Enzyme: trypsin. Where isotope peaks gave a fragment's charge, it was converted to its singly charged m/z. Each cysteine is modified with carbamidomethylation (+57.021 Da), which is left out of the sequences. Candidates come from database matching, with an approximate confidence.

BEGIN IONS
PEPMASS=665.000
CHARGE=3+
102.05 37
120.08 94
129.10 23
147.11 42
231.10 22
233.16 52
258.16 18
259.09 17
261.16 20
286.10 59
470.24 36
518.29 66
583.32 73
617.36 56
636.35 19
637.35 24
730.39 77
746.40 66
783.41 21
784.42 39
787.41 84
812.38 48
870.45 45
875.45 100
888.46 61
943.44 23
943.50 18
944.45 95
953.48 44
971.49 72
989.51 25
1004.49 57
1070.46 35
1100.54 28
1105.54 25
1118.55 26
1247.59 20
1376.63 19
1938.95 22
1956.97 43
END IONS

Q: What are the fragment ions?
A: y1 +K (147.11); y5 (518.29); y6 +V (617.36); y7 +E (746.40); y8 +E (875.45); y9 +E (1004.49); y10 +T (1105.54); b2 +TR (258.16); b4 +PD (470.24); b5 +I (583.32); b6 +F (730.39); b7 +G (787.41); b8 +T (888.46); b9 +T (989.51); b10 +E (1118.55); b11 +E (1247.59); b12 +E (1376.63); y1-18 (129.10); b8-18 (870.45); b9-18 (971.49); b10-18 (1100.54); internal TE (231.10); internal IF-28 (233.16); internal EE (259.09); internal IF (261.16); Imm-E (102.05); Imm-F (120.08)

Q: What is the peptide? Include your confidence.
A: TRPDIFGTTEEEVSNAVK (99%)

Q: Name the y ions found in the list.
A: y1, y5, y6, y7, y8, y9 and y10.

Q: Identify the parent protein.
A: Probable splicing factor 3A subunit 1 (LOC104221311, A0A1U7VW89, Nicotiana sylvestris), residues 476 to 493 (other genes whose proteins hold it: 3).